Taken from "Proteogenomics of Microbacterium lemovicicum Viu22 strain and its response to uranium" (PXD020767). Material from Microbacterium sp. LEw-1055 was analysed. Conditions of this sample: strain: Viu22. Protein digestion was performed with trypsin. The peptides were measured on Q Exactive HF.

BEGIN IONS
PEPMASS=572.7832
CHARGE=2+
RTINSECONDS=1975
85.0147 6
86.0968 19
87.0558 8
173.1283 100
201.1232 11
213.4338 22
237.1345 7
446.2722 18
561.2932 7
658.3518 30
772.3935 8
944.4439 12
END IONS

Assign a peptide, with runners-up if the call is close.
SIGDNPDAVTR (confidence 99%)

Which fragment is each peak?
86.0968	L/I immonium
87.0558	N immonium
173.1283	a2
201.1232	b2
446.2722	y4
561.2932	y5
658.3518	y6
772.3935	y7
944.4439	y9